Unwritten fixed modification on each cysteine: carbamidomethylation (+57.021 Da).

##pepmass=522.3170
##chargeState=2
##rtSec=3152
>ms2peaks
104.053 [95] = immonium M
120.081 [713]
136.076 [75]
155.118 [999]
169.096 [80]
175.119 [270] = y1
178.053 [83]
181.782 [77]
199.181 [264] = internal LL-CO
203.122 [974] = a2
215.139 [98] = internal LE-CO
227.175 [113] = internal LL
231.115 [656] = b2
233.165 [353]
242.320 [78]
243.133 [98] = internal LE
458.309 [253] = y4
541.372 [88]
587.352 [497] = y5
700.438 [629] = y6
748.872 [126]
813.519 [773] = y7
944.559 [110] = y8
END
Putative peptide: VMLLEAVIR
How sure: almost certain, 99%
Modified residues: none
Formula: C47H86N12O12S
Monoisotopic mass: 1042.6209 Da
Error: -1.4 ppm
Matched intensity: 64%
Bonds covered: 6 of 8
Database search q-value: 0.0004
Precursor neutral mass: 1042.619 Da
Order taken from the database: A6-I8

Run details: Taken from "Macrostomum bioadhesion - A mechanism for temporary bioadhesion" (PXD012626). organism=Macrostomum lignano. The sample: strain: DV1; material: tail tissue; extract: deglycosylated. Proteins were proteolysed with trypsin. The measurements used Q Exactive as the mass spectrometer and HCD for fragmentation.